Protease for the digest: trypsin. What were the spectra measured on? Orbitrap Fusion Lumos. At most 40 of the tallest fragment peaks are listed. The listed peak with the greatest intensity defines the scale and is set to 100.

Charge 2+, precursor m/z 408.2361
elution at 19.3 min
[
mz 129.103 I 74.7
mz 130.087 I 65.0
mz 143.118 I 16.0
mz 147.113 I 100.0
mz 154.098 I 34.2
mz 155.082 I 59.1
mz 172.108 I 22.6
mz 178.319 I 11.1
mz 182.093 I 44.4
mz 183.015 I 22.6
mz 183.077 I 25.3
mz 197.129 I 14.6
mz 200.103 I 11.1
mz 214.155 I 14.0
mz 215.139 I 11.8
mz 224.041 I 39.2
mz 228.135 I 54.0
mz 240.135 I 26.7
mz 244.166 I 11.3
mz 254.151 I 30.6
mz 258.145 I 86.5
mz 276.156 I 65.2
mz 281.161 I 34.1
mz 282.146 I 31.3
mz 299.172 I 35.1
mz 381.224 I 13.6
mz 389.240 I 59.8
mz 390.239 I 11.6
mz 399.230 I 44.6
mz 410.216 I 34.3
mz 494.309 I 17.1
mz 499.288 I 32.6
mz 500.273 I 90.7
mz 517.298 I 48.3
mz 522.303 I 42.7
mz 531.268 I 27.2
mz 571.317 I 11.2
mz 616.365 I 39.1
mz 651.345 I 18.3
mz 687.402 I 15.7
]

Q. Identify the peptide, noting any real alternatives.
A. QAVQIEK (0.99)

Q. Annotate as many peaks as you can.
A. 147.11 is y1, 500.27 is y4-NH3, 258.15 is y2-H2O, 129.10 is y1-H2O, 276.16 is y2, 130.09 is y1-NH3, 389.24 is y3, 228.14 is internal VQ, 517.30 is y4, 399.23 is parent-H2O²⁺, 182.09 is b2-H2O, 522.30 is b5-H2O, 616.37 is y5, 299.17 is b3, 281.16 is b3-H2O, 499.29 is y4-H2O, 282.15 is b3-NH3, 183.08 is b2-NH3, 172.11 is a2, 651.35 is b6-H2O, 687.40 is y6, 200.10 is b2

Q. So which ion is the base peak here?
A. m/z 147.113 is identified as y1, representing the last residue (K), charge 1+.

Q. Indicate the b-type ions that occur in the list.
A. b2 and b3.

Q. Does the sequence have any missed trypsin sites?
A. No site was missed.